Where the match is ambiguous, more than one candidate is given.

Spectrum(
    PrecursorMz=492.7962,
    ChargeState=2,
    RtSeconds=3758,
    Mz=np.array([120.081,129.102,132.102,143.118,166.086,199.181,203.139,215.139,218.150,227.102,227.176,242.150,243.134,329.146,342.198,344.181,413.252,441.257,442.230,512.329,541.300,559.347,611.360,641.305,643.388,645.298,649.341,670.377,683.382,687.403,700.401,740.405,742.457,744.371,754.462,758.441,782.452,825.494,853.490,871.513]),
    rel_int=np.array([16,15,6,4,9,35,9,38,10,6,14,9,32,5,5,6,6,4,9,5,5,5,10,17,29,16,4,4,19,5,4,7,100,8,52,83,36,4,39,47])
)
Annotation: y1 132.102, y2 203.139, y6 643.388, y7 742.457, b2 243.134, b6 683.382, b7 782.452, b8 853.490, a2 215.139, a7 754.462, a8 825.494, int. VARN 441.257
Candidates:
  LEVARNVAL: confident, 99%
Mods: none
Chemical formula: C43H77N13O13
Error: +1.5 ppm
From protein: Importin-4 (IPO4, Q8TEX9)
Protein positions: 251-259
Organism: Homo sapiens

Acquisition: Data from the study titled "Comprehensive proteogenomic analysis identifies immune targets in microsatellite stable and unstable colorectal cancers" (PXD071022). Derived from Homo sapiens. Recorded for this sample: material: primary tumor tissue (colon); clinical group: colorectal adenocarcinoma; extract: HLA class I peptides (W6/32 immunoprecipitation). Was there a digestion step? No, the peptides were measured without protease treatment. The experiment used Orbitrap Ascend as its mass spectrometer.